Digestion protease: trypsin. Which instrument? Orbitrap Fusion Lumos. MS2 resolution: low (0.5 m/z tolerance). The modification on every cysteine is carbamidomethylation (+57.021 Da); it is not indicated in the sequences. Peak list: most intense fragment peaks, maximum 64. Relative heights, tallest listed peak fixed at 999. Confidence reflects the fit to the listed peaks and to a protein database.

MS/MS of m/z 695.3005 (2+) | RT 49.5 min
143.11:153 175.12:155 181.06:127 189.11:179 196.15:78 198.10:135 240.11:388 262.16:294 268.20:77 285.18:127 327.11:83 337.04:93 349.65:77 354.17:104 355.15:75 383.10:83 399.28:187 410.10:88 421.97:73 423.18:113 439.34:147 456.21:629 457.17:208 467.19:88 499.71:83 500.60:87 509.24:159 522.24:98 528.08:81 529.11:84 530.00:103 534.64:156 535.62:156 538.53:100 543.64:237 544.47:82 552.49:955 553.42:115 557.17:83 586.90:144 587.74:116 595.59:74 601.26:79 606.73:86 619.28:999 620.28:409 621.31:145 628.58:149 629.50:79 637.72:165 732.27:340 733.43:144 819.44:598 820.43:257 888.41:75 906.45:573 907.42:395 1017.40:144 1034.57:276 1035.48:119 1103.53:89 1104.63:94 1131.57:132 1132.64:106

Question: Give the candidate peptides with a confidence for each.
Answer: TSS(ph)QSSIYGHSR 0.95

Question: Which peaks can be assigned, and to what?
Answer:
619.28  y5
552.49  y10-H3PO4(2+)
456.21  y4
819.44  y7
906.45  y8
620.28  y5 iso1
907.42  y8 iso1
732.27  y6
262.16  y2
1034.57  y9
820.43  y7 iso1
457.17  y4 iso1
399.28  y3
189.11  b2
175.12  y1
733.43  y6 iso1
1035.48  y9 iso1
1103.53  y10-H3PO4
467.19  b4-NH3
888.41  y8-H2O